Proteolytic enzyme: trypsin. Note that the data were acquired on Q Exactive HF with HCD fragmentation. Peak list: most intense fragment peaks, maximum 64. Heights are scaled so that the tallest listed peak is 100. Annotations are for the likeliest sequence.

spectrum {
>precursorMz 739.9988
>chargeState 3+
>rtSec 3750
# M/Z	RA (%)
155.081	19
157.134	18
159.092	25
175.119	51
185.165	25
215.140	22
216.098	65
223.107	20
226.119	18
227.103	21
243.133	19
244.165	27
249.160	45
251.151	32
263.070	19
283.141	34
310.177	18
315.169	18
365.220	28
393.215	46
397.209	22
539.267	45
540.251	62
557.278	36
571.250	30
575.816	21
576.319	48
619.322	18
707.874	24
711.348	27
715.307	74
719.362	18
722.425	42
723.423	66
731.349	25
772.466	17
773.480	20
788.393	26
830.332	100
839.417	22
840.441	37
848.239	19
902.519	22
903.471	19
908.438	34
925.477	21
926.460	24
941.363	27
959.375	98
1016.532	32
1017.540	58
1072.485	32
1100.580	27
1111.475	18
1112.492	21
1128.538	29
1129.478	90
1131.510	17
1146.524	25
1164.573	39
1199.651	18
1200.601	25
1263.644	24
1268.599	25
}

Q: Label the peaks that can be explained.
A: 310.177 is y_2; 397.209 is y_3; 571.250 is y_4; 715.307 is y_6; 830.332 is y_7; 959.375 is y_8; 1129.478 is y_10; 226.119 is b_2; 557.278 is b_5; 711.348 is b_7; 839.417 is b_8; 1146.524 is b_11; 941.363 is y_8-H2O; 1111.475 is y_10-H2O; 393.215 is b_4-NH3; 539.267 is b_5-H2O; 540.251 is b_5-NH3; 908.438 is b_9-H2O; 1072.485 is b_10-NH3; 283.141 is internal PGQ

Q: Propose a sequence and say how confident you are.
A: QPAIM[Oxidation]PGQSYGLEDGSC[Propionamide]SYK [90%]

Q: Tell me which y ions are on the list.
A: y2, y3, y4, y6, y7, y8 and y10.

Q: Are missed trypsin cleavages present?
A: Zero.